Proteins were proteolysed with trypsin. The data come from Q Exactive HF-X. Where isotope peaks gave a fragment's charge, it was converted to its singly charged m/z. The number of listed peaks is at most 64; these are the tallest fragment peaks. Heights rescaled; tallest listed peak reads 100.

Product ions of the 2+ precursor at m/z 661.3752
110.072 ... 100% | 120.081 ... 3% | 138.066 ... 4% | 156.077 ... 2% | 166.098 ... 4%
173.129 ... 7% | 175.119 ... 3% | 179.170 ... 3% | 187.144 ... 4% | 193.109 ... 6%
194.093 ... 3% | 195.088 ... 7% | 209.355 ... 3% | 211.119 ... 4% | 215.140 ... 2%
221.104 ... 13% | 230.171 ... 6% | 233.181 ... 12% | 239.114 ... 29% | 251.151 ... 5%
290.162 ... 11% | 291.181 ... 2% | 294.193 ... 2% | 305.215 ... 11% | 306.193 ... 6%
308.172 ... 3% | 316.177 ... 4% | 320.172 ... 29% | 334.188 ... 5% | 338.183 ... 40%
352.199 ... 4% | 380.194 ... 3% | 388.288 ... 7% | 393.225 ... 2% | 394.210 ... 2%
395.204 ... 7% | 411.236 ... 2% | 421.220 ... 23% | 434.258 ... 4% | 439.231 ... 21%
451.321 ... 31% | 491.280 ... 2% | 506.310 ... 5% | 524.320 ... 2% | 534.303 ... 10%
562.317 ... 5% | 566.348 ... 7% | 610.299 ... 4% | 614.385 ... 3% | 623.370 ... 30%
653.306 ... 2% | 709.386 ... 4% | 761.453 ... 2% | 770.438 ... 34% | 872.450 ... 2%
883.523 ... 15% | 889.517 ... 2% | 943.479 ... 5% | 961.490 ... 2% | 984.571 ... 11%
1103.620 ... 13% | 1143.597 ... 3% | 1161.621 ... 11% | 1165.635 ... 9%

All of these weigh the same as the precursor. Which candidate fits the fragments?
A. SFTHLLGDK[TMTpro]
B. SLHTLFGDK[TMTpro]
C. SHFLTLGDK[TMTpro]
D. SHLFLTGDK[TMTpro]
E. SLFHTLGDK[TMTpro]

Answer: B
Count of matched b and y ions: 3 for A, 8 for B, 3 for C, 5 for D and 3 for E.

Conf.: confident
Peaks accounted for: {"imm(H)": 110.072, "imm(F)": 120.081, "a2": 173.129, "int(TL-CO)": 187.144, "int(HT-CO)": 211.119, "int(TL)": 215.140, "int(HT-H2O)": 221.104, "int(HT)": 239.114, "int(LH)": 251.151, "cleaved tag": 305.215, "b3-H2O": 320.172, "int(LHT-H2O)": 334.188, "b3": 338.183, "int(LHT)": 352.199, "a4": 411.236, "b4-H2O": 421.220, "b4": 439.231, "y1": 451.321, "b5-H2O": 534.303, "y2": 566.348, "y3": 623.370, "y4": 770.438, "y5": 883.523, "y6": 984.571, "y7-H2O": 1103.620}